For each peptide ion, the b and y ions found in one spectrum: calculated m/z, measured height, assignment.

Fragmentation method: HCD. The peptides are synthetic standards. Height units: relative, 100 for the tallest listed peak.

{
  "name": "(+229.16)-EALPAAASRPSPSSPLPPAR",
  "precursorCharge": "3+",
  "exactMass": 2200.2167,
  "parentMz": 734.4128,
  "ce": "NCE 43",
  "ms2": [[175.1190, 70, "y1"], [220.6344, 2, "y4 2+"], [246.1561, 2, "y2"], [343.2088, 11, "y3"], [359.2128, 66, "b1"], [430.2499, 95, "b2"], [440.2616, 44, "y4"], [461.2613, 2, "y9 2+"], [543.3340, 100, "b3"], [548.8193, 8, "b9 2+"], [553.3456, 4, "y5"], [597.3456, 2, "b10 2+"], [631.3542, 2, "y12 2+"], [640.3867, 6, "b4"], [640.8616, 3, "b11 2+"], [650.3984, 21, "y6"], [674.8702, 2, "y13 2+"], [711.4238, 29, "b5"], [732.9041, 4, "b13 2+"], [737.4304, 8, "y7"], [745.9073, 2, "y15 2+"], [776.4200, 17, "b14 2+"], [781.4259, 2, "y16 2+"], [782.4610, 18, "b6"], [824.4625, 7, "y8"], [824.9464, 4, "b15 2+"], [829.9523, 15, "y17 2+"], [853.4981, 9, "b7"], [881.4885, 9, "b16 2+"], [886.4943, 3, "y18 2+"], [921.5153, 17, "y9"], [922.0129, 7, "y19 2+"], [940.5301, 4, "b8"], [978.5413, 1, "b18 2+"], [1008.5472, 8, "y10"], [1105.6000, 38, "y11"]]
}

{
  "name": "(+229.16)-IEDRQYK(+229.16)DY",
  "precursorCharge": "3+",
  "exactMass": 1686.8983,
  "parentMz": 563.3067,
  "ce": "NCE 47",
  "ms2": [[182.0812, 16, "y1"], [297.1081, 4, "y2"], [343.2543, 54, "b1"], [372.2161, 20, "b4 2+"], [472.2969, 54, "b2"], [551.2982, 9, "y6 2+"], [587.3238, 100, "b3"], [654.3660, 36, "y3"], [673.3329, 6, "y8 2+"], [743.4249, 24, "b4"], [817.4293, 16, "y4"], [945.4879, 12, "y5"], [1034.5469, 14, "b6"]]
}

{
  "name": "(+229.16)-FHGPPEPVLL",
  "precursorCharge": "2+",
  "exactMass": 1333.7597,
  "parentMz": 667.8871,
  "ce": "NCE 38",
  "ms2": [[132.1019, 2, "y1"], [245.1860, 18, "y2"], [377.2386, 17, "b1"], [383.2159, 4, "b5 2+"], [441.3072, 7, "y4"], [447.7372, 78, "b6 2+"], [496.2636, 100, "b7 2+"], [514.2975, 41, "b2"], [545.7978, 14, "b8 2+"], [571.3190, 61, "b3"], [668.3718, 9, "b4"], [764.4553, 1, "y7"], [894.4671, 22, "b6"], [1090.5883, 2, "b8"]]
}

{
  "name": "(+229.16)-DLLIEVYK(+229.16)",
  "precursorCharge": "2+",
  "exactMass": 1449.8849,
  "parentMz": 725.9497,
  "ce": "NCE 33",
  "ms2": [[345.1971, 91, "b1"], [376.2757, 49, "y1"], [384.2287, 1, "y4 2+"], [458.2812, 72, "b2"], [539.3391, 65, "y2"], [571.3653, 100, "b3"], [638.4075, 47, "y3"], [684.4493, 58, "b4"], [767.4501, 68, "y4"], [813.4919, 60, "b5"], [880.5341, 50, "y5"], [912.5604, 33, "b6"], [993.6182, 23, "y6"], [1075.6237, 9, "b7"], [1106.7023, 19, "y7"]]
}

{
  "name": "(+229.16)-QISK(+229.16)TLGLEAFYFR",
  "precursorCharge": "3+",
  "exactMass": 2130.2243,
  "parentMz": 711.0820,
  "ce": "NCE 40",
  "ms2": [[120.0811, 61, "immonium F"], [175.1190, 78, "y1"], [322.1874, 13, "y2"], [358.2288, 88, "b1"], [458.3050, 17, "b4 2+"], [471.3128, 28, "b2"], [473.2451, 2, "y7 2+"], [485.2507, 12, "y3"], [508.8289, 27, "b5 2+"], [558.3448, 15, "b3"], [565.3709, 22, "b6 2+"], [593.8817, 52, "b7 2+"], [632.3191, 9, "y4"], [650.4236, 34, "b8 2+"], [703.3562, 45, "y5"], [714.9449, 100, "b9 2+"], [750.4635, 68, "b10 2+"], [787.4506, 7, "y11 2+"], [823.9977, 15, "b11 2+"], [830.9666, 18, "y12 2+"], [832.3988, 13, "y6"], [887.5087, 20, "y13 2+"], [905.5294, 2, "b12 2+"], [915.6028, 2, "b4"], [979.0636, 12, "b13 2+"], [1002.5043, 38, "y8"], [1016.6505, 2, "b5"], [1115.5884, 20, "y9"], [1216.6361, 22, "y10"], [1660.9260, 3, "y12"]]
}

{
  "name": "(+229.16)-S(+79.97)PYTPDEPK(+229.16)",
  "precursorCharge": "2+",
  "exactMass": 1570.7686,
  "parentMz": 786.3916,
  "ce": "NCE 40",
  "ms2": [[376.2757, 19, "y1"], [397.1686, 40, "b1"], [407.7290, 2, "y5 2+"], [473.3285, 100, "y2"], [602.3711, 31, "y3"], [717.3980, 5, "y4"], [814.4508, 50, "y5"], [915.4985, 9, "y6"], [970.4120, 2, "b6"], [1078.5618, 3, "y7"], [1175.6146, 9, "y8"]]
}

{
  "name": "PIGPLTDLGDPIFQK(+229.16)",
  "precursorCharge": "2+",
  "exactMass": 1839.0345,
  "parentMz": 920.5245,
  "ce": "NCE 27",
  "ms2": [[268.1656, 15, "b3"], [365.2183, 8, "b4"], [376.2757, 44, "y1"], [478.3024, 9, "b5"], [504.3343, 11, "y2"], [579.3501, 12, "b6"], [651.4027, 15, "y3"], [694.3770, 26, "b7"], [786.9454, 25, "y12 2+"], [807.4611, 19, "b8"], [815.4561, 58, "y13 2+"], [861.5396, 100, "y5"], [864.4825, 9, "b9"], [976.5665, 11, "y6"], [979.5095, 30, "b10"], [1033.5880, 30, "y7"], [1146.6720, 15, "y8"], [1261.6990, 14, "y9"], [1362.7467, 10, "y10"]]
}

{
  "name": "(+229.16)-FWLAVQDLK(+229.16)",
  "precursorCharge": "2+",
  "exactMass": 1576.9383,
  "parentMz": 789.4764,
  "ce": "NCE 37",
  "ms2": [[376.2757, 43, "y1"], [377.2386, 85, "b1"], [489.3598, 100, "y2"], [563.3179, 73, "b2"], [604.3867, 27, "y3"], [676.4020, 61, "b3"], [732.4453, 41, "y4"], [747.4391, 71, "b4"], [831.5137, 33, "y5"], [846.5075, 32, "b5"], [902.5508, 47, "y6"], [974.5661, 11, "b6"], [1015.6349, 26, "y7"], [1089.5930, 38, "b7"], [1201.7142, 23, "y8"]]
}

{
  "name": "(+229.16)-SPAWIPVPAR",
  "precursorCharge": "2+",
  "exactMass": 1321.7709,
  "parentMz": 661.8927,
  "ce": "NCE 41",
  "ms2": [[175.1190, 73, "y1"], [246.1561, 3, "y2"], [317.2022, 78, "b1"], [343.2088, 43, "y3"], [414.2550, 1, "b2"], [442.2773, 4, "y4"], [485.2921, 60, "b3"], [539.3300, 76, "y5"], [652.4141, 19, "y6"], [671.3714, 100, "b4"], [784.4555, 55, "b5"], [838.4934, 14, "y7"], [881.5082, 4, "b6"], [909.5305, 10, "y8"], [980.5767, 5, "b7"], [1006.5833, 56, "y9"]]
}

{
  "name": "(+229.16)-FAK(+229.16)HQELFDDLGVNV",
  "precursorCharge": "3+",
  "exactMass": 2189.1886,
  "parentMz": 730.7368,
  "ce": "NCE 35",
  "ms2": [[118.0863, 3, "y1"], [232.1292, 30, "y2"], [331.1976, 1, "y3"], [377.2386, 4, "b1"], [403.2704, 3, "b3 2+"], [448.2757, 3, "b2"], [471.7999, 16, "b4 2+"], [535.8292, 16, "b5 2+"], [600.3505, 40, "b6 2+"], [656.8925, 32, "b7 2+"], [730.4268, 34, "b8 2+"], [787.9402, 30, "b9 2+"], [805.5336, 4, "b3"], [845.4537, 100, "b10 2+"], [901.9957, 15, "b11 2+"], [930.5065, 54, "b12 2+"], [942.5925, 3, "b4"], [980.0406, 3, "b13 2+"], [1037.0621, 1, "b14 2+"]]
}